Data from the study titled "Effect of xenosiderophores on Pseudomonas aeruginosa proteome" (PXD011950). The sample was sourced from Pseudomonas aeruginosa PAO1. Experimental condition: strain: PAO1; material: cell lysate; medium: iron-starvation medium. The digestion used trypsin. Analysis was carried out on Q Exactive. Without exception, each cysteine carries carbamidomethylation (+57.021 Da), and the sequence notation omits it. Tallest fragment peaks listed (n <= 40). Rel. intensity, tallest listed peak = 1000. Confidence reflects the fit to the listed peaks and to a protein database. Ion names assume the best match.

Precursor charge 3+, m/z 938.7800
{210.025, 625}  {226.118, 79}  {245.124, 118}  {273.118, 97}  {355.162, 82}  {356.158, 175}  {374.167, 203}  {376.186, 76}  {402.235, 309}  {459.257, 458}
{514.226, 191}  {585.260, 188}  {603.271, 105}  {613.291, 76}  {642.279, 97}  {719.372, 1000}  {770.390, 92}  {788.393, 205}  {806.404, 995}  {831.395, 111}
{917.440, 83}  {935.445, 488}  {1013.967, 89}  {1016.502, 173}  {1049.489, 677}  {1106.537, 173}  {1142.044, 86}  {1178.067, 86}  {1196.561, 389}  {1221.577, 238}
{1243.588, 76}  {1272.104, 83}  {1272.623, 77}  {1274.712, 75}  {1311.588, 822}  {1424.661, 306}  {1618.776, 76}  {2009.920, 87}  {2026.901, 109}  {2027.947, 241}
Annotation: y_4 402.235 | y_5 +G 459.257 | y_7 +PY 719.372 | y_8 +S 806.404 | y_9 +E 935.445 | y_10 +N 1049.489 | y_11 +F 1196.561 | y_12 +D 1311.588 | y_13 +L 1424.661 | y_18 2026.901 | y_18++ 1013.967 | y_20++ +GK 1106.537 | y_21++ +A 1142.044 | b_4 273.118 | b_5 +T 374.167 | b_8 +SAA 603.271 | b_10 +GK 788.393 | b_14 1243.588 | b_17 +FLD 1618.776 | y_9-H2O 917.440 | y_18-NH3 2009.920 | b_5-H2O 356.158 | b_7-H2O 514.226 | b_8-H2O 585.260 | b_9-H2O 642.279 | b_10-H2O 770.390 | b_14-H2O++ 613.291 | a_4 245.124 | internal-PQ 226.118 | internal-PQE 355.162 | internal-FLD 376.186
Putative peptide: GSGATSAAGKPQETFLDFNESPYGPSAK
How sure: firm
Next best: n/a
PTMs: none | Calculated monoisotopic mass: 2813.3144 Da | Precursor error: +1.3 ppm | Matched intensity: 82% | Cleavages seen: 15 of 27 | Organism: Pseudomonas aeruginosa | Precursor neutral mass: 2813.318 Da | Termini: one end was not made by the enzyme | Order taken from the database: G1-A4, S6-A7, G9-K10, P11-T14, P22-Y23, P25-K28